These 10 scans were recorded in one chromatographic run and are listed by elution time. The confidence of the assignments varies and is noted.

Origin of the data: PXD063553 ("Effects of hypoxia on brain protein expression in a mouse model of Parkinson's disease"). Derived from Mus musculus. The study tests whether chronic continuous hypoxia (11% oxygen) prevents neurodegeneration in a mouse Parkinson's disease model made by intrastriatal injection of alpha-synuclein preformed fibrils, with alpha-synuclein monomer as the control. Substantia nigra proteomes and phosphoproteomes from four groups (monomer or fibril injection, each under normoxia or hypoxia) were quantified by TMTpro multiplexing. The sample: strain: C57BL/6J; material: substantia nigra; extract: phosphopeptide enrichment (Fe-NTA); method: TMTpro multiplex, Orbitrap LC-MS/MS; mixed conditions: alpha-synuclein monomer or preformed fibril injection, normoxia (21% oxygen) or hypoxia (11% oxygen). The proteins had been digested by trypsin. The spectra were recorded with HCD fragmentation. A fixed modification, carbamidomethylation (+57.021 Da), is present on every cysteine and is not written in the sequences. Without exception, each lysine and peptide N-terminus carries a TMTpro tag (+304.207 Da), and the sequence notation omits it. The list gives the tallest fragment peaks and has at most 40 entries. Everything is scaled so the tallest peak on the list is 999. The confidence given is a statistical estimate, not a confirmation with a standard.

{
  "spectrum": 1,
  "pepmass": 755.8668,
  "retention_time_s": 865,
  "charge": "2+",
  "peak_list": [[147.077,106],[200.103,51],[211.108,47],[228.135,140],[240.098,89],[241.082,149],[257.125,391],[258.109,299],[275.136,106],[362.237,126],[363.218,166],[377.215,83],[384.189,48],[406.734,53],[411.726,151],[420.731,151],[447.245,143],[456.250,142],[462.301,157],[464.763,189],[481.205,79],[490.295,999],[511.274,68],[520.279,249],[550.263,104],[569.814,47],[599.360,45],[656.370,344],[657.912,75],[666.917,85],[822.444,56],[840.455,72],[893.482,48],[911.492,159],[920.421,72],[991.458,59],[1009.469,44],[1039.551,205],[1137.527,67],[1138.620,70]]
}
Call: GQPS(+79.97)PSAQVQQ 0.99
Modified residues: phosphorylation on S4
Theoretical neutral mass: 1509.7149 Da
Intensity explained: 61%
Cleavages seen: 6 of 10
Species: Mus musculus
Explained peaks:
b2 490.295
y2-H2O 257.125
b4-H3PO4 656.370
y2-NH3 258.109
b8-H3PO4 1039.551
b7-H3PO4 911.492
a2 462.301
internal-QV 228.135
b1 362.237
y1 147.077
y2 275.136
b6-H2O 920.421
b6-H3PO4 840.455
b9-H3PO4 1138.620
b8 1137.527
b7-H2O 991.458
internal-AQ 200.103
internal-PSAQ 384.189
b7 1009.469

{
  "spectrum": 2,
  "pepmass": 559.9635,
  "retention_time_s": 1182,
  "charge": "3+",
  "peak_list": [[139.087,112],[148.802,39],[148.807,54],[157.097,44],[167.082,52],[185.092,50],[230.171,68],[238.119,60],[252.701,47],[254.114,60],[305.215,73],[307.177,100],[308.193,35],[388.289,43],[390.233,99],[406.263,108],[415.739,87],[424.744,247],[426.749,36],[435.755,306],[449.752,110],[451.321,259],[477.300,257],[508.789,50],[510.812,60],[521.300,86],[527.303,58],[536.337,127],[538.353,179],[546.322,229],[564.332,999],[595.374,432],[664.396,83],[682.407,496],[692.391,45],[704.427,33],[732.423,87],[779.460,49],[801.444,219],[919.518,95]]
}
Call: TASPAS(+79.97)PSGSK 0.99
Modified residues: phosphorylation on S6
Theoretical neutral mass: 1676.8632 Da
Intensity explained: 76%
Cleavages seen: 9 of 10
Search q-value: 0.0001
Species: Mus musculus
Explained peaks:
b3 564.332
y4 682.407
y3 595.374
y1 451.321
b2 477.300
y6-H3PO4 2+ 424.744
b3-H2O 546.322
b6-H3PO4 801.444
y2 538.353
a3 536.337
b1 406.263
y5 2+ 390.233
y7-H3PO4 919.518
b5 732.423
y4-H2O 664.396
intact tag 305.215
precursor-H3PO4 3+ 527.303
internal-SP-H2O 167.082
y8-H3PO4 2+ 508.789
internal-SP 185.092
y5 779.460
internal-SP-CO 157.097
a5 704.427

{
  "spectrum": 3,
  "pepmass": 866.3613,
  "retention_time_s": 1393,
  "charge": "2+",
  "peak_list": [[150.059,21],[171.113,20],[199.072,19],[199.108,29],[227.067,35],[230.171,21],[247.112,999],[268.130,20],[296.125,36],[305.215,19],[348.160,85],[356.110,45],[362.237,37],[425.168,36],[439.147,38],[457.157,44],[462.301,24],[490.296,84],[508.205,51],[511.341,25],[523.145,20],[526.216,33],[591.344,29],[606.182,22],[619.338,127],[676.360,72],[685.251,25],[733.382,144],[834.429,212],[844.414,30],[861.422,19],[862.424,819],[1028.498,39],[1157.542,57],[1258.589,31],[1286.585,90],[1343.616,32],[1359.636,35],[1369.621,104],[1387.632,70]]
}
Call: GQEGGEPS(+79.97)EETPM 0.99
Modified residues: phosphorylation on S8
Theoretical neutral mass: 1730.7031 Da
Intensity explained: 82%
Cleavages seen: 9 of 12
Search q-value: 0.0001
Species: Mus musculus
Explained peaks:
y2 247.112
b6 862.424
a6 834.429
b5 733.382
b3 619.338
b10-H3PO4 1286.585
y3 348.160
b2 490.296
b4 676.360
b11-H3PO4 1387.632
b9-H3PO4 1157.542
b8-H3PO4 1028.498
b1 362.237
b6-H2O 844.414
internal-TP 199.108
a3 591.344
a2 462.301
y1 150.059
internal-EPS(+79.97)E 523.145
internal-TP-CO 171.113
intact tag 305.215

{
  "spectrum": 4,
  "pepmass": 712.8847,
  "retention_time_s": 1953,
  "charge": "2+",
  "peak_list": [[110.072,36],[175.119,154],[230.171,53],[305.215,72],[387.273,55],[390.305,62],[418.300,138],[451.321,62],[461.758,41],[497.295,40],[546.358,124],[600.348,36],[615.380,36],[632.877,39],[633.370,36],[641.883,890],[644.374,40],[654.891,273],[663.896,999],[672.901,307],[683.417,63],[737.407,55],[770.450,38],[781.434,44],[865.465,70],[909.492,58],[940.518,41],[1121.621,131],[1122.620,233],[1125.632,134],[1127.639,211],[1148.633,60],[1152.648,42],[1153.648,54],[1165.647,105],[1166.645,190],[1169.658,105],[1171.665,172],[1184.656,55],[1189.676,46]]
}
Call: LQHSTS(+79.97)VLR 0.80; else LQHST(+79.97)SVLR 0.15
These differ only in where the modification sits.
Species: Mus musculus
Explained peaks, assuming the first:
precursor-H3PO4 2+ 663.896
y1 175.119
b1 418.300
b2 546.358
intact tag 305.215
b3 683.417
a1 390.305
y8-H3PO4 909.492
y3 387.273
y7-H3PO4 781.434
b6-H3PO4 940.518
y6-H3PO4 644.374
b4 770.450
Imm-H 110.072

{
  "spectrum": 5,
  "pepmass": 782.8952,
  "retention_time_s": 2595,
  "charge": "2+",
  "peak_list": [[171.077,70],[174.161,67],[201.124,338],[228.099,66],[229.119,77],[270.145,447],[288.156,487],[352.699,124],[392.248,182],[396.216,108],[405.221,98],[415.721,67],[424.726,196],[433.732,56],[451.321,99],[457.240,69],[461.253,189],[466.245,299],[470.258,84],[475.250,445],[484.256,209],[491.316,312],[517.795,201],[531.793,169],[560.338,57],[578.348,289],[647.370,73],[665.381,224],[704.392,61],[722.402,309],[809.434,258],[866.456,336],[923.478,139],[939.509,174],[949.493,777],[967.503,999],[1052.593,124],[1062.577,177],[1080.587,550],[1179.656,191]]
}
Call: SVSSGSGTLVST(+79.97)V 0.75; else SVSSGSGTLVS(+79.97)TV 0.20
These differ only in where the modification sits.
Explained peaks, assuming the first:
b8 967.503
b8-H2O 949.493
b9 1080.587
y3-H3PO4 288.156
y2-H3PO4 201.124
b7 866.456
b2 491.316
b5 722.402
b3 578.348
b6 809.434
b4 665.381
b10 1179.656
b1 392.248
b9-H2O 1062.577
a8 939.509
a9 1052.593
b4-H2O 647.370
b5-H2O 704.392
b3-H2O 560.338

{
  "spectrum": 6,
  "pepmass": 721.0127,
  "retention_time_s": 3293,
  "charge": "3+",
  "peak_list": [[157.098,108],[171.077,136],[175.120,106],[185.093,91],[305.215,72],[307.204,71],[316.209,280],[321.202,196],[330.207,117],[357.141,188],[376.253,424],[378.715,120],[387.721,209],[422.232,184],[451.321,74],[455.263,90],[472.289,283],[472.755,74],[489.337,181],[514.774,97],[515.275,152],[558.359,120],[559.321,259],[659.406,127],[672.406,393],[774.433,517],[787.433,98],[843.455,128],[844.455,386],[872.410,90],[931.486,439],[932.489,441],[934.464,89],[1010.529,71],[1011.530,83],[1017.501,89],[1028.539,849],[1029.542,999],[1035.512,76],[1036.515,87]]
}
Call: ALS(+79.97)TDCTPSGDLSPLSR 0.85; else ALST(+79.97)DCTPSGDLSPLSR 0.10
These differ only in where the modification sits.
Modified residues: phosphorylation on S3
Theoretical neutral mass: 2160.0095 Da
Intensity explained: 79%
Cleavages seen: 11 of 16
Species: Mus musculus
Explained peaks, assuming the first:
y10 M+1 1029.542
y10 1028.539
b5-H3PO4 774.433
y9 M+1 932.489
y9 931.486
b1 376.253
y6 672.406
y8 844.455
y4 472.289
y5 559.321
internal-PSGD 357.141
b2 489.337
b4-H3PO4 659.406
b3-H3PO4 558.359
internal-PS-CO 157.098
y1 175.120
y7 787.433
y10 2+ 514.774
internal-PS 185.093
y4-NH3 455.263
b5 872.410
b6-H3PO4 934.464
b7-H3PO4 M+1 1036.515
y10-H2O M+1 1011.530
b7-H3PO4 1035.512
intact tag 305.215
y10-H2O 1010.529

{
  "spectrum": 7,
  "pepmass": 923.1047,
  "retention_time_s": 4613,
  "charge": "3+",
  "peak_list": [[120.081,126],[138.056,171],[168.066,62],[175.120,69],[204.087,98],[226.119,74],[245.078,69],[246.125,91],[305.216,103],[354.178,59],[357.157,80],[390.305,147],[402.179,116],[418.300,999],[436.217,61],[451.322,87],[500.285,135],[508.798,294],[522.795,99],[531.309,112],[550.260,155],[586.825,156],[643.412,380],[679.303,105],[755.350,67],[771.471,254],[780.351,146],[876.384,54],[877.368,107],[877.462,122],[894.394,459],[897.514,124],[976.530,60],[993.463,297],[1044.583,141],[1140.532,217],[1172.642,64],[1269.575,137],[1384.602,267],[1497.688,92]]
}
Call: LPQQGS(+79.97)FQIDEFVNTENSSSR 0.99
Modified residues: phosphorylation on S6
Theoretical neutral mass: 2766.2823 Da
Intensity explained: 73%
Cleavages seen: 14 of 20
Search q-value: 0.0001
Species: Mus musculus
Explained peaks:
b1 418.300
y8 894.394
b3 643.412
y9 993.463
y12 1384.602
b4 771.471
y10 1140.532
y5 550.260
a1 390.305
y7 780.351
b7-H3PO4 1044.583
y11 1269.575
Imm-F 120.081
b6-H3PO4 897.514
y8-NH3 877.368
y6 679.303
intact tag 305.216
y13 1497.688
internal-PQ 226.119
internal-DE 245.078
y1 175.120
b8-H3PO4 1172.642
y4 436.217
internal-PQQ 354.178
y8-H2O 876.384

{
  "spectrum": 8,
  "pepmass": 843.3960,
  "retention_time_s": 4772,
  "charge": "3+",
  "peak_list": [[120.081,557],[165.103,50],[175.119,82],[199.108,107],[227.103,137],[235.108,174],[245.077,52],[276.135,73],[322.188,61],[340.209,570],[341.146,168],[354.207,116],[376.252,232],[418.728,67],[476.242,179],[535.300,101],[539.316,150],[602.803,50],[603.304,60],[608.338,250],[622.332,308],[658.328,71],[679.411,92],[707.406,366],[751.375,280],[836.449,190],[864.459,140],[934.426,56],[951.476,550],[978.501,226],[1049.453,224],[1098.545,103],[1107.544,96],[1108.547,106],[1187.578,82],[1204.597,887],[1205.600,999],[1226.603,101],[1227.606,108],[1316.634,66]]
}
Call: AYS(+79.97)VEDFQPENLESGGVFR 0.99
Modified residues: phosphorylation on S3
Theoretical neutral mass: 2527.1593 Da
Intensity explained: 83%
Cleavages seen: 13 of 18
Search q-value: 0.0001
Species: Mus musculus
Explained peaks:
y11 M+1 1205.600
y11 1204.597
Imm-F 120.081
b6-H3PO4 951.476
b4-H3PO4 707.406
y6 622.332
y7 751.375
b3-H3PO4 608.338
b1 376.252
y9 978.501
b6 1049.453
b5-H3PO4 836.449
internal-PEN 341.146
b2 539.316
y8 864.459
internal-PE 227.103
b8-H3PO4 M+1 1227.606
internal-PE-CO 199.108
y10 M+1 1108.547
b7-H3PO4 1098.545
b8-H3PO4 1226.603
y5 535.300
y10 1107.544
y11-NH3 1187.578
y1 175.119
internal-FQ 276.135
y2 322.188
y11 2+ M+1 603.304
b5 934.426
internal-ED 245.077
y11 2+ 602.803

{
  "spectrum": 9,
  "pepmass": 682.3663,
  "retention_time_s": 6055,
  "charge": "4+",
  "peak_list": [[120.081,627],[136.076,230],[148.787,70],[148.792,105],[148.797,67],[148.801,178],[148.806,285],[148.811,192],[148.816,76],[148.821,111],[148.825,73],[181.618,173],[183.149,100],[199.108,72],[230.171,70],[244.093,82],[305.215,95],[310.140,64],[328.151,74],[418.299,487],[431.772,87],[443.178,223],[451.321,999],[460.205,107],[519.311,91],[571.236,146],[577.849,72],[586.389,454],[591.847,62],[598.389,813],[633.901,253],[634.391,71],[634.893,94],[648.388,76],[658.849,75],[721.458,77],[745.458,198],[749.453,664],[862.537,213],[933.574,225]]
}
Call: LPAYLATS(+79.97)PIPTEDQFFK 0.80; else LPAYLAT(+79.97)SPIPTEDQFFK 0.05
These differ only in where the modification sits.
Species: Mus musculus
Explained peaks, assuming the first:
y1 451.321
y2 598.389
b4 749.453
Imm-F 120.081
b1 418.299
b3 586.389
Imm-Y 136.076
b6 933.574
internal-PTED 443.178
b5 862.537
y3 745.458
internal-PTEDQ 571.236
intact tag 305.215
internal-DQ 244.093
a4 721.458
internal-PTE 328.151
internal-PT 199.108
internal-PTE-H2O 310.140

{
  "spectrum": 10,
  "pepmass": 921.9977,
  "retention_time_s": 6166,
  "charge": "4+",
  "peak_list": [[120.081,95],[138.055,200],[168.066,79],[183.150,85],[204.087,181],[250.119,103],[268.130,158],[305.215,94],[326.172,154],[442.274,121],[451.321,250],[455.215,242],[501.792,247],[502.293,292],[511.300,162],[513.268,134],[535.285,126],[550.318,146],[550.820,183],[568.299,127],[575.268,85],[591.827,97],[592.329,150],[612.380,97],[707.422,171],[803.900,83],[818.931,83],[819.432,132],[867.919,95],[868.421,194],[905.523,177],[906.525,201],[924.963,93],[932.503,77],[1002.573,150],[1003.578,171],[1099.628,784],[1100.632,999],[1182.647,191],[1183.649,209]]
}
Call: HGLSS(+79.97)VDSLPLDELPSTVQLLPPPTPVPAPAR 0.30; else HGLS(+79.97)SVDSLPLDELPSTVQLLPPPTPVPAPAR 0.30; else HGLSSVDS(+79.97)LPLDELPSTVQLLPPPTPVPAPAR 0.25
These differ only in where the modification sits.
Species: Mus musculus
Explained peaks, assuming the first:
y11 M+1 1100.632
y11 1099.628
y10 2+ M+1 502.293
y10 2+ 501.792
internal-PLDE 455.215
b9-H3PO4 M+1 1183.649
y9 M+1 906.525
b13 2+ M+1 868.421
b9-H3PO4 1182.647
y11 2+ M+1 550.820
y9 905.523
y7 707.422
y10 M+1 1003.578
y5 511.300
internal-PLD 326.172
y10 1002.573
y11 2+ 550.318
internal-PSTVQ 513.268
b13-H3PO4 2+ M+1 819.432
internal-PLDEL 568.299
b8-H3PO4 2+ 535.285
b1 442.274
b9-H3PO4 2+ 591.827
b3 612.380
b13 2+ 867.919
intact tag 305.215
b8-H2O 2+ 575.268
b13-H3PO4 2+ 818.931